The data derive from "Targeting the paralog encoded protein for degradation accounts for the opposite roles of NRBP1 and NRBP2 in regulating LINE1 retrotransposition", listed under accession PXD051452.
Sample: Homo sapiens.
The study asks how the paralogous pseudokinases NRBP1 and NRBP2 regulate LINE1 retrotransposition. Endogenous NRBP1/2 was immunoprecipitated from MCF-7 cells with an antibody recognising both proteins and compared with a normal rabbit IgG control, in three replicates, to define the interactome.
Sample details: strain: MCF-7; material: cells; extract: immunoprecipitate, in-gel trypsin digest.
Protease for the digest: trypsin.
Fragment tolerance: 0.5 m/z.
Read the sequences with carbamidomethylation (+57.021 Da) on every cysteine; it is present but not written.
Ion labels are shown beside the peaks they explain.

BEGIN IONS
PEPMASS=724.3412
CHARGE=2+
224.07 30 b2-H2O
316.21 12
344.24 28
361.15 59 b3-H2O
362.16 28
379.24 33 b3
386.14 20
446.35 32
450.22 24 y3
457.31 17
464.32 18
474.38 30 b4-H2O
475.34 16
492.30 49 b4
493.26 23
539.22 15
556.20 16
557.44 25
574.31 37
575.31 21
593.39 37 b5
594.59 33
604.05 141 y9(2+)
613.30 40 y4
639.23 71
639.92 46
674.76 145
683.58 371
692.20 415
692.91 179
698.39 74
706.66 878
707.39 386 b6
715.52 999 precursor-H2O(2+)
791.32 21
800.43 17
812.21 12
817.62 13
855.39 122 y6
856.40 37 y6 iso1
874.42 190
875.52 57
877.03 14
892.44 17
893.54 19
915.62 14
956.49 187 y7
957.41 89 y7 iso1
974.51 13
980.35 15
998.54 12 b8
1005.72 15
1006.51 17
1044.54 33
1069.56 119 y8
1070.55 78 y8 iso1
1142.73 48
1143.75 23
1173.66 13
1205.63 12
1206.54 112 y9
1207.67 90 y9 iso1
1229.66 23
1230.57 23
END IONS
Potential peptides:
- (ac)-QAHLTNQYM(ox)QR, moderate, 75%
Observed mass: 1446.668 Da